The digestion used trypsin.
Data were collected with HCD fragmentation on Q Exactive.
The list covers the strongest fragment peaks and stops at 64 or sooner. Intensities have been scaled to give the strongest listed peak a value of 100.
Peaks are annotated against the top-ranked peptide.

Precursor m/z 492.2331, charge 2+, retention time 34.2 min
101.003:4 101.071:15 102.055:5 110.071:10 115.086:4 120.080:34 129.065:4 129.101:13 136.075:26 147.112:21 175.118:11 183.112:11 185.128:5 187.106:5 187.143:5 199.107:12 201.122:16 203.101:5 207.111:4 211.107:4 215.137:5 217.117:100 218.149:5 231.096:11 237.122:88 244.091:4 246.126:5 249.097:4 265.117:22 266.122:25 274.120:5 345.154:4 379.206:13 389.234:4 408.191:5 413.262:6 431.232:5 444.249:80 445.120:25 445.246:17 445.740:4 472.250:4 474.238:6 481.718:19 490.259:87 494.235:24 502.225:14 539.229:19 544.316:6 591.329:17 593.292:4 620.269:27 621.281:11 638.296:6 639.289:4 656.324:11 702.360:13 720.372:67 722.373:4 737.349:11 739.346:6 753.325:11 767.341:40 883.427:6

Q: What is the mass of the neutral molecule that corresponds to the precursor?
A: Applying (m/z − 1.00728) × 2 yields 982.452 Da.

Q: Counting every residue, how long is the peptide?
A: A total of 8 residues.

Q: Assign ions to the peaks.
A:
- 217.117: y2
- 621.281: y5
- 266.122: b2
- 620.269: b5
- 767.341: b6
- 102.055: y1-H2O
- 199.107: y2-H2O
- 249.097: b2-NH3
- 739.346: a6
- 502.225: internal PQEF
- 101.071: imm Q
- 110.071: imm H
- 120.080: imm F

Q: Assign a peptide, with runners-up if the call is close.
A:
1. HQPQEFPT, 95%

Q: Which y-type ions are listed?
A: y2 and y5.

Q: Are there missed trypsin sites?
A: No site was missed.

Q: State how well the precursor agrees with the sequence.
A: The theoretical value, m/z 492.2327, yields a relative error of +0.8 ppm.